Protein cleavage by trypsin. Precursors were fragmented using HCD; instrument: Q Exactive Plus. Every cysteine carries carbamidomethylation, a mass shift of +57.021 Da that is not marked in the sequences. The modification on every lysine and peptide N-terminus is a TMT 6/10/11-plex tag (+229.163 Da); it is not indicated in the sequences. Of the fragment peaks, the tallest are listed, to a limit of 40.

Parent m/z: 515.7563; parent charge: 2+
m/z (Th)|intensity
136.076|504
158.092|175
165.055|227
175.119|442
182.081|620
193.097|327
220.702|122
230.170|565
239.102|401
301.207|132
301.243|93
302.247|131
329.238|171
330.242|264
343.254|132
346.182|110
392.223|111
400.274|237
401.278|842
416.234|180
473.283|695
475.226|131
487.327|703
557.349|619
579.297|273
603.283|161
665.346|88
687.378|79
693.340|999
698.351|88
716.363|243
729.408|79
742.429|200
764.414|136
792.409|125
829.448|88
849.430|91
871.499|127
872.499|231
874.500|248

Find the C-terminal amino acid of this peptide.
Tyrosine, written Y.

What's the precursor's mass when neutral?
(m/z − 1.00728) × 2 = 1029.498 Da.

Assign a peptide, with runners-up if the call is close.
EGYNVGY, 0.95

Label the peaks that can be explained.
Imm-Y = 136.076, y(1) = 182.081, intact tag = 230.170, y(2) = 239.102, b(2) = 416.234, b(3) = 579.297, a(4) = 665.346, b(4) = 693.340, a(5) = 764.414, b(5) = 792.409, b(6) = 849.430

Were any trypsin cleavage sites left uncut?
None present.